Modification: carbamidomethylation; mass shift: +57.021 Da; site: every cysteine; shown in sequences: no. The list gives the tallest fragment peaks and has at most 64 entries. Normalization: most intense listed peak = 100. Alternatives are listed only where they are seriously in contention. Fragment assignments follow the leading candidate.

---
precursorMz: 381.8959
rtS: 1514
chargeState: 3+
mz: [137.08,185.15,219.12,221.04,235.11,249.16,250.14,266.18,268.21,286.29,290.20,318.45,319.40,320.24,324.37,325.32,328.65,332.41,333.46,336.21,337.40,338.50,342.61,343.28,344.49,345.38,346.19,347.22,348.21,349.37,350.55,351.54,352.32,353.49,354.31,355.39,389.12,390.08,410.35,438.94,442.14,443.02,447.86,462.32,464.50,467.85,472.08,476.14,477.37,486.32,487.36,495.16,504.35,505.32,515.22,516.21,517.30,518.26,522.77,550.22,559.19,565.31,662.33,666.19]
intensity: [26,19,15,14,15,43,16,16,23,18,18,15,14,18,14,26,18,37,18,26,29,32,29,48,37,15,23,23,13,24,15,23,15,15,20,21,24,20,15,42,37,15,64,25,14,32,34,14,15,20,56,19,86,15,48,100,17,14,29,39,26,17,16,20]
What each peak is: y5²⁺ 290.20; y3 343.28; b3-H2O 347.22; y4 442.14; y4 13C 443.02; y8²⁺ 447.86; y9²⁺ 504.35; b5 565.31
Top hit: K(+8)IDLSHVTSK(+8)
Confidence in the match: 99%
Modifications: a heavy SILAC label on K1 and a heavy SILAC label on K10; Formula: C37[13C]12H86N10[15N]4O16; Calculated mass: 1142.6630 Da; Precursor error: +2.5 ppm; Explained intensity: 19%; Bond coverage: 5 of 9; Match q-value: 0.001; Precursor neutral mass: 1142.666 Da; Residues whose order the peaks leave open: D3-S5, T8-K10

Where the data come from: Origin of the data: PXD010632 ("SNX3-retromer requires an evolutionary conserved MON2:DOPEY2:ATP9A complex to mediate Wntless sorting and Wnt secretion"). Sample origin: Homo sapiens. Sample details: strain: RPE-1; material: cell lysate; extract: GFP nanotrap immunoprecipitation; silac channels: GFP (light), GFP-SNX3 (medium), GFP-SNX12 (heavy). The sample was digested using trypsin. Fragment spectra were generated by CID and measured on LTQ Orbitrap Velos. Fragments were measured at unit resolution, so match them within 0.5 m/z.